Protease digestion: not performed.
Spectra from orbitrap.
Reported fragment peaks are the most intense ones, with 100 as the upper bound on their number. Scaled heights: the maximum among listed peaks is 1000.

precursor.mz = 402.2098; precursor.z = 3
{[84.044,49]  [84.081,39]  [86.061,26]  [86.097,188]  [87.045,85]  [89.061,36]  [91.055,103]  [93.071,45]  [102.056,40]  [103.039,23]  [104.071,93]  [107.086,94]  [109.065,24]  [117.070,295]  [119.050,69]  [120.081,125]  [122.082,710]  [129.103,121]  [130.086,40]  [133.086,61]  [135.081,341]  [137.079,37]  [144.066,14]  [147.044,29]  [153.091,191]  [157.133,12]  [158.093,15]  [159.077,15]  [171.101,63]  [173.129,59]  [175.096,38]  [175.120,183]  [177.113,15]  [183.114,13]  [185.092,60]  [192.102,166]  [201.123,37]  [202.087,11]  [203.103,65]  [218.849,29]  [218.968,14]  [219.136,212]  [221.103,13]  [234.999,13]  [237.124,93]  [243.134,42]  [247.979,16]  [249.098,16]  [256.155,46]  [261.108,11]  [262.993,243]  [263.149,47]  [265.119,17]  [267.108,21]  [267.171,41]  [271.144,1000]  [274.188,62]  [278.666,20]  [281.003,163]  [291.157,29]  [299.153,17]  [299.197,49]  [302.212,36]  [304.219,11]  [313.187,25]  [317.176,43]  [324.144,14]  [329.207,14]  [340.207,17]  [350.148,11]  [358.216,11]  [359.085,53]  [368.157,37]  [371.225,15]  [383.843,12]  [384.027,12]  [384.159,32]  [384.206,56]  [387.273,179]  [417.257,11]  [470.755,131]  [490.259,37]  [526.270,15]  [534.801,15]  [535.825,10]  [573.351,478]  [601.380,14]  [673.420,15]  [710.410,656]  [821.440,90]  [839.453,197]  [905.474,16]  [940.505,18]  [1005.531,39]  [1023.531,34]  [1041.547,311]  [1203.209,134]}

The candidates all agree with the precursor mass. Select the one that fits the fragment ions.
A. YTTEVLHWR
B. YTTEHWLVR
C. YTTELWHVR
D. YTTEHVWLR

Answer: B
The b and y ion matches total 7 for A, 10 for B, 8 for C and 8 for D.

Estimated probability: 99%
Identified fragments: 175.120 is y1, 274.188 is y2, 387.273 is y3, 573.351 is y4, 710.410 is y5, 839.453 is y6, 940.505 is y7, 470.755 is y7++, 1041.547 is y8, 265.119 is b2, 158.093 is y1-NH3, 278.666 is y4-NH3++, 821.440 is y6-H2O, 1023.531 is y8-H2O, 237.124 is a2, 350.148 is int TEH-H2O, 368.157 is int TEH, 84.044 is imm. E-H2O, 86.097 is imm. L/I, 102.056 is imm. E